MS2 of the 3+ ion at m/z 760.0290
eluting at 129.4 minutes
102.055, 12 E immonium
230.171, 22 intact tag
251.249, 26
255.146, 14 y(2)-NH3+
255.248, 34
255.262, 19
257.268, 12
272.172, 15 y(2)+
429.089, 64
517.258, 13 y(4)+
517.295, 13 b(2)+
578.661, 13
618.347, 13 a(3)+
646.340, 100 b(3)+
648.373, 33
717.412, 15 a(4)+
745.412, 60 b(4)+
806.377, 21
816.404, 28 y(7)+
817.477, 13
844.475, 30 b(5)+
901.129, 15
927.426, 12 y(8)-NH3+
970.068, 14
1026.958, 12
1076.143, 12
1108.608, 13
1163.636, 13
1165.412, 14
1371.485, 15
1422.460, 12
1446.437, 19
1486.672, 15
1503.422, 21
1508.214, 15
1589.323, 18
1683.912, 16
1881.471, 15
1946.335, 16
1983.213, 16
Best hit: (+229.16)-WTEVVQDC(+57.02)SQAVEMNPR
Conf.: probable, 90%
Elemental formula: C93[13C]4H153N26[15N]O32S2 | Monoisotopic mass: 2277.0721 Da | Mass error: -3.0 ppm | Explained intensity: 41% | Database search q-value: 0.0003 | Measured neutral mass: 2277.065 Da | Residues whose order the peaks leave open: W1-T2, Q6-Q10, A11-E13, M14-N15, P16-R17

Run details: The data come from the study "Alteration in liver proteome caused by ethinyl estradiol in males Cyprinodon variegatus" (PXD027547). The sample was obtained from Cyprinodon variegatus. Recorded for this sample: run type: fraction series; material: liver; sex: male; TMT mix: 5 ethinyl estradiol 100 ng/L pools and 5 solvent control (DMSO) pools; time: 7 days exposure. The sample was digested using trypsin. Acquired on LTQ Orbitrap Elite.